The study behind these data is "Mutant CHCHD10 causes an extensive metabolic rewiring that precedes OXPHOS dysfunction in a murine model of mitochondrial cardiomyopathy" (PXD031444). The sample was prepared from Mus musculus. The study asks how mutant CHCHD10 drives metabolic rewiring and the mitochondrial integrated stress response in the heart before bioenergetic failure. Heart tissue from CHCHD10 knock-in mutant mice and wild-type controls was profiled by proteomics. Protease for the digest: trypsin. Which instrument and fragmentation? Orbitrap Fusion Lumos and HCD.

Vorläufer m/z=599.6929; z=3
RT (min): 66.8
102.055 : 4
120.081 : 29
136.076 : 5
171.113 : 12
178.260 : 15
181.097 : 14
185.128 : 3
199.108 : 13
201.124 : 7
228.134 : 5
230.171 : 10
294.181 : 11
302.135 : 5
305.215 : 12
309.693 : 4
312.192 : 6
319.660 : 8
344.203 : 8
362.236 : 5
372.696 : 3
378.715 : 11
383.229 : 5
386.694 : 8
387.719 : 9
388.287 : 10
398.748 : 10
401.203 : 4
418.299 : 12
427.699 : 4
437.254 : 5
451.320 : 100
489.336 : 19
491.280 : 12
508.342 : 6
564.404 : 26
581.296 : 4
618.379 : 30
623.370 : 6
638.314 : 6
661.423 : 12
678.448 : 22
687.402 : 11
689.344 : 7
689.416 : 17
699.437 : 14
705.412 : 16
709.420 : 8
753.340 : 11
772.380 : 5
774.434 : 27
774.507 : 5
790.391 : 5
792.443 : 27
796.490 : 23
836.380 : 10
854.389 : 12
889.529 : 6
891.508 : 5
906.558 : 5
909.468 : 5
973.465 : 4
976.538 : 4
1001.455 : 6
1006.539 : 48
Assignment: [TMTpro]-LAESSVDLNLK[TMTpro]
Confidence: 99%
Monoisotopic mass: 1796.0541 Da; Explained intensity: 51%; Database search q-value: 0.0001; From protein: Ubiquitin-like modifier-activating enzyme ATG7 (Atg7, Q9D906); Location: 324-334; Species: Mus musculus; Precursor neutral mass: 1796.057 Da; Stretches of unproven order: none
Marked peaks:
102.055 : 4 immonium E
120.081 : 29 ?
136.076 : 5 ?
171.113 : 12 ?
178.260 : 15 ?
181.097 : 14 ?
185.128 : 3 ?
199.108 : 13 ?
201.124 : 7 ?
228.134 : 5 internal LN
230.171 : 10 ?
294.181 : 11 ?
302.135 : 5 internal SVD
305.215 : 12 whole tag
309.693 : 4 ?
312.192 : 6 ?
319.660 : 8 ?
344.203 : 8 ?
362.236 : 5 ?
372.696 : 3 ?
378.715 : 11 ?
383.229 : 5 ?
386.694 : 8 ?
387.719 : 9 ?
388.287 : 10 ?
398.748 : 10 ?
401.203 : 4 ?
418.299 : 12 b1
427.699 : 4 ?
437.254 : 5 ?
451.320 : 100 y1
489.336 : 19 b2
491.280 : 12 ?
508.342 : 6 ?
564.404 : 26 y2
581.296 : 4 ?
618.379 : 30 b3
623.370 : 6 ?
638.314 : 6 ?
661.423 : 12 y3-NH3
678.448 : 22 y3
687.402 : 11 b4-H2O
689.344 : 7 ?
689.416 : 17 ?
699.437 : 14 ?
705.412 : 16 b4
709.420 : 8 ?
753.340 : 11 ?
772.380 : 5 ?
774.434 : 27 b5-H2O
774.507 : 5 y4-NH3
790.391 : 5 ?
792.443 : 27 b5
796.490 : 23 ?
836.380 : 10 ?
854.389 : 12 ?
889.529 : 6 y5-NH3
891.508 : 5 b6
906.558 : 5 y5
909.468 : 5 ?
973.465 : 4 ?
976.538 : 4 ?
1001.455 : 6 ?
1006.539 : 48 b7
Apparently also in the isolation window: [TMTpro]-GEM[Oxidation]DTFPTFK[TMTpro] (3+, m/z 599.65): 491.280 -> b2, 638.314 -> b3, 699.437 -> y3, 753.340 -> b4, 796.490 -> y4, 854.389 -> b5, 1001.455 -> b6